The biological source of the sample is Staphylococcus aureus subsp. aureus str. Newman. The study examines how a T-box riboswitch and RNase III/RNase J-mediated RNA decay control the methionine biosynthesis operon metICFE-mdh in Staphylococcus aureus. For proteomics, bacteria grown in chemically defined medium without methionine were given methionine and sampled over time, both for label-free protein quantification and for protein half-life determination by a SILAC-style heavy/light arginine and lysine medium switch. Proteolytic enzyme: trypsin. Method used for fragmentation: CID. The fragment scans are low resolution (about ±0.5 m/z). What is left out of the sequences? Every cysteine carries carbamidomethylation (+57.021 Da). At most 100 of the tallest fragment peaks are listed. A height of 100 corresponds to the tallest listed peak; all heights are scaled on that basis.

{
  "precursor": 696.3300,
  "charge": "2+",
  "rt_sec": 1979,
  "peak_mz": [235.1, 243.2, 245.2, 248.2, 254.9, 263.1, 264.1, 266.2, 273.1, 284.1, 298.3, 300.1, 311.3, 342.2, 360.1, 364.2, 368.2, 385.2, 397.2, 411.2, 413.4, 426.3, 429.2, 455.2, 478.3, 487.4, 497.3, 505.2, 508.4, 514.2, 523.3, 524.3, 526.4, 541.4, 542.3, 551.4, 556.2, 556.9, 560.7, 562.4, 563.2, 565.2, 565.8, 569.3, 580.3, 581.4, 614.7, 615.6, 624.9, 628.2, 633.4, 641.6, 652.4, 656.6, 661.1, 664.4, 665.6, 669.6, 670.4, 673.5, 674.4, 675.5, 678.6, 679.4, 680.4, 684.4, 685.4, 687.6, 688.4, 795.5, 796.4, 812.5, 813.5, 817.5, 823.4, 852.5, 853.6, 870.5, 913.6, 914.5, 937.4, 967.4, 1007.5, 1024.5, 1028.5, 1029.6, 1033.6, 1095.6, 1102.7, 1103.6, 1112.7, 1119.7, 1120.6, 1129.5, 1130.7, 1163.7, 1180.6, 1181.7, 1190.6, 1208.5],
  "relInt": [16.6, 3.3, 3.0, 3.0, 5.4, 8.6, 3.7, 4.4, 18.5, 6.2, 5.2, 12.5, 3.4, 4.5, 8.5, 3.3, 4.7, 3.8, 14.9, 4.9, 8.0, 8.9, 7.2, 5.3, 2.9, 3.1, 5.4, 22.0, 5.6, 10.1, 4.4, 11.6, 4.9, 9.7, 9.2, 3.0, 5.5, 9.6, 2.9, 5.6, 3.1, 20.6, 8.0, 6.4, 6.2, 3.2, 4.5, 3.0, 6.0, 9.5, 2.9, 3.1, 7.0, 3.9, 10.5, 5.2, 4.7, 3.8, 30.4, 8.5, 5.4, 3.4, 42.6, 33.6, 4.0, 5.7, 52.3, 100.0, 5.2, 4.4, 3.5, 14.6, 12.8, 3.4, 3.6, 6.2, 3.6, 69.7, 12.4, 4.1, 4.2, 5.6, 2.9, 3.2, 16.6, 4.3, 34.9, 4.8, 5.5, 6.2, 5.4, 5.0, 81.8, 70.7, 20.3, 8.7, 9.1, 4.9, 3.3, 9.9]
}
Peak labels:
* 311.3 = y3
* 368.2 = y4
* 455.2 = y5
* 812.5 = y8
* 913.6 = y9
* 1028.5 = y10
* 1129.5 = y11
* 565.2 = y11 2+
* 263.1 = b2
* 364.2 = b3
* 580.3 = b5
* 823.4 = b7
* 937.4 = b8
* 1024.5 = b9
* 1180.6 = b11
* 551.4 = y6-H2O
* 245.2 = b2-H2O
* 562.4 = b5-H2O
* 1007.5 = b9-NH3
* 1163.7 = b11-NH3
* 235.1 = a2
* 687.6 = precursor-H2O 2+
* 581.4 = b5 isotope
* 914.5 = y9 isotope
* 1029.6 = y10 isotope
* 1130.7 = y11 isotope
* 1181.7 = b11 isotope
Leading candidate: YVTDTNENSGVGK[Label:13C(6)15N(2)] - 0.99
Modifications: a heavy SILAC label on K13
Chemical formula: C51[13C]6H90N14[15N]2O24
Mass error: -0.1 ppm
Share of listed intensity explained: 32%
Species: Staphylococcus aureus
Order taken from the database: Y1-V2, N6-E7, G12-K13